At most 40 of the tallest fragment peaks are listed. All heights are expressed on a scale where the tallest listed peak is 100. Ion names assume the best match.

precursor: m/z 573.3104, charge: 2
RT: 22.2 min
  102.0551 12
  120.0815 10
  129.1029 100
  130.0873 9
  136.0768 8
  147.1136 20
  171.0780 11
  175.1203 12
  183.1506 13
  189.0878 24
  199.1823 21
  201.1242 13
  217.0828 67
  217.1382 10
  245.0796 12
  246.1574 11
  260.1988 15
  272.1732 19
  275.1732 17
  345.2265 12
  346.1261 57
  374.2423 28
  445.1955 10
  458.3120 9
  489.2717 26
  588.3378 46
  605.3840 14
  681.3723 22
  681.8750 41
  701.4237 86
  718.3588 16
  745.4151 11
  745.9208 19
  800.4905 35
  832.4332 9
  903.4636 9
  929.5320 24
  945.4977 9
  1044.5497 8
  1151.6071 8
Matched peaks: {"y1-H2O+": 129.1029, "y7+": 701.4237, "b2+": 217.0828, "b3+": 346.1261, "y6+": 588.3378, "y8+": 800.4905, "y4+": 374.2423, "y5+": 489.2717, "a2+": 189.0878, "y9+": 929.5320, "y1+": 147.1136, "y3+": 275.1732, "y2-NH3+": 201.1242, "E immonium": 102.0551, "internal-DE": 245.0796, "b4+": 445.1955, "y1-NH3+": 130.0873}
Peptide call: TDEVLVDVGAK
Reliability: very strong, 99%
Modifications: none; Molecular formula: C49H84N12O19; Precursor mass error: +7.6 ppm; Matched intensity: 65%; Cleavages seen: 8 of 10; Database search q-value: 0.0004; Measured neutral mass: 1144.606 Da; Termini: one end was not made by the enzyme; Order not shown by the fragments: T1-D2, G9-A10

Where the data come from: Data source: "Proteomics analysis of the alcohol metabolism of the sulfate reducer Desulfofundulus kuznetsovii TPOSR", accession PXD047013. Sample organism: Desulfofundulus sp. TPOSR. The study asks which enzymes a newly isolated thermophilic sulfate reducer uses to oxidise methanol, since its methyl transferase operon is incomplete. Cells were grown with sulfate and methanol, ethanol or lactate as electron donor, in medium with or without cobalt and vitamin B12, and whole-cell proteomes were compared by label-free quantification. The sample: strain: TPOSR (DSM 110707); genome: GCF_011393055.1; material: cells; time: mid-exponential phase. Digestion of the proteins employed trypsin. MS2 spectra: HCD, acquired on Orbitrap Exploris 480.